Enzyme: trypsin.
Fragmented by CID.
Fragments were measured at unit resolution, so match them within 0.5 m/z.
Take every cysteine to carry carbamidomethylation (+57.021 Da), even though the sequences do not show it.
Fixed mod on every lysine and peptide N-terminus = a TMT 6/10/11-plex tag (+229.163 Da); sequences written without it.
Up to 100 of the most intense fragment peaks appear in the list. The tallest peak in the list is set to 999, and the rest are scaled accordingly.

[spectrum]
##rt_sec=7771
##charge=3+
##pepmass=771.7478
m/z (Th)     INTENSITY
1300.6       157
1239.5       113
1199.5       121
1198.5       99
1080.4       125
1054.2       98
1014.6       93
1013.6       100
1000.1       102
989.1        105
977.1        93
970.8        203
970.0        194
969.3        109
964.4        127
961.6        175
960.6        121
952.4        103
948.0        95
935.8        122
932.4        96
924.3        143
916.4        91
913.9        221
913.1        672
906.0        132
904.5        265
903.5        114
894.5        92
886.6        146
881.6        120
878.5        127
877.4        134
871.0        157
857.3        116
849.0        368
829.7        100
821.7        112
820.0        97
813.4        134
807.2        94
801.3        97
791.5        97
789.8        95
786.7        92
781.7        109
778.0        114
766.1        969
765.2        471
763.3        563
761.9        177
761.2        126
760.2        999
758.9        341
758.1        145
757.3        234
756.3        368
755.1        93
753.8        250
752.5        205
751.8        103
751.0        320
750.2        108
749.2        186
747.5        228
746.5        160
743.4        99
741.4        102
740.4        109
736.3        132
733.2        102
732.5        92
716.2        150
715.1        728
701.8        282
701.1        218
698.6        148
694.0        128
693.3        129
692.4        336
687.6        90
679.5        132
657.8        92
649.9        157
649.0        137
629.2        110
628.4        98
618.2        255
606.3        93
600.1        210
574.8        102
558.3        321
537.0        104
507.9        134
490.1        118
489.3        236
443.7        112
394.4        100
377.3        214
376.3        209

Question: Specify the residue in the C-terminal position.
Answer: Lysine (K)

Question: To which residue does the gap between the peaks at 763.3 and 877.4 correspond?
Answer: With a residue mass of 114.0, asparagine (N) matches the gap of 114.1.

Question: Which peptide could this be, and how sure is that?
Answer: ELQYNHTGTQFFEIK - 99%

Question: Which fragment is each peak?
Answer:
m/z 376.3: y1
m/z 489.3: y2
m/z 558.3: b7²⁺
m/z 618.2: y3
m/z 692.4: b10-H2O²⁺
m/z 763.3: b4
m/z 765.2: y4
m/z 857.3: y12²⁺
m/z 877.4: b5
m/z 913.1: b13²⁺
m/z 1198.5: y8